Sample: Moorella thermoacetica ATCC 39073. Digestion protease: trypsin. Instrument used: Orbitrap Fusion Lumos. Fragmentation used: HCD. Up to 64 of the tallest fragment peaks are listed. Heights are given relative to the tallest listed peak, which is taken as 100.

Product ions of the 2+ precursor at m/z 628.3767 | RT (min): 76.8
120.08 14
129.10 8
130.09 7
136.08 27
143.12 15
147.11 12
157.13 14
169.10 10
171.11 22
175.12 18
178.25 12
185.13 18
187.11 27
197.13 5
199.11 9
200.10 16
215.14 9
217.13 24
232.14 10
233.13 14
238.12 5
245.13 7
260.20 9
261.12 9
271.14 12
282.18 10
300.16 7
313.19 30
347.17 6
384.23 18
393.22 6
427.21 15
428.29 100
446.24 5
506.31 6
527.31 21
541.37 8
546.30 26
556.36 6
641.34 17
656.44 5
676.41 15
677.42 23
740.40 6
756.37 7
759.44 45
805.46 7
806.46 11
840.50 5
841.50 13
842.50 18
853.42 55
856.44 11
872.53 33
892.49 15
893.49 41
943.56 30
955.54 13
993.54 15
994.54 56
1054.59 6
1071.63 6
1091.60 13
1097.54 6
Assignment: LAQALMSIPAIK
Chance of being right: 99%
Runners-up: -
Modified residues: none
Monoisotopic mass: 1254.7370 Da
Intensity explained: 36%
Bonds covered: 8 of 11
Neutral mass: 1254.739 Da
Fragment assignments: 129.10 is y1-H2O, 130.09 is y1-NH3, 147.11 is y1, 157.13 is a2, 185.13 is b2, 260.20 is y2, 271.14 is int. AQA, 282.18 is int. IPA, 313.19 is b3, 384.23 is b4, 428.29 is y4, 527.31 is y10-H2O++, 541.37 is y5, 759.44 is y7, 872.53 is y8, 943.56 is y9, 1054.59 is y10-NH3, 1071.63 is y10
Probably co-isolated: YPTSEGLLAFR, charge 2, m/z 627.33; its peaks: 175.12 is y1, 261.12 is b2, 393.22 is y3, 506.31 is y4, 676.41 is y6, 805.46 is y7, 892.49 is y8, 993.54 is y9